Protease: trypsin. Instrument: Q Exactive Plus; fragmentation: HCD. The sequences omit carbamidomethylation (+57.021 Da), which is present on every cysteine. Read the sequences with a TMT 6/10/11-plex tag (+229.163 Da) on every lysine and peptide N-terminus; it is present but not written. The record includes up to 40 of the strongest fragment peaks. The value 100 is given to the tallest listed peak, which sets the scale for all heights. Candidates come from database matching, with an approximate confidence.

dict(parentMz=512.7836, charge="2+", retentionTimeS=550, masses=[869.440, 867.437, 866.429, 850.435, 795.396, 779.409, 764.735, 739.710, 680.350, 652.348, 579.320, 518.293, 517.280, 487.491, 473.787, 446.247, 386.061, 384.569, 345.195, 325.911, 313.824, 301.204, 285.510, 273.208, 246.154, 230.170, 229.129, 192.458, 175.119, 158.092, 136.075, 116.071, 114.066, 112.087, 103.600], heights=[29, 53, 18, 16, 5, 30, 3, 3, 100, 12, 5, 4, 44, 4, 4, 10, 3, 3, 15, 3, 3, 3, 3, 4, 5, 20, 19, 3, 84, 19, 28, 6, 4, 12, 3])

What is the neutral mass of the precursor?
Multiplying (m/z − 1.00728) by 2 gives a neutral mass of 1023.553 Da.

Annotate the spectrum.
175.12 is y1; 246.15 is y2; 579.32 is y5; 345.20 is b1; 446.25 is b2; 517.28 is b3; 680.35 is b4; 779.41 is b5; 850.44 is b6; 158.09 is y1-NH3; 229.13 is y2-NH3; 652.35 is a4; 112.09 is R-NH3 immonium; 136.08 is Y immonium; 230.17 is tag ion

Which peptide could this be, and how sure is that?
#1 DTAYVAR (prob. 99%)

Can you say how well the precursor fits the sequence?
m/z calculated: 512.7849. Resulting error: -2.5 ppm.

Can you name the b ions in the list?
b1, b2, b3, b4, b5 and b6.

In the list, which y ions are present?
y1, y2 and y5.

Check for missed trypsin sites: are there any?
None present.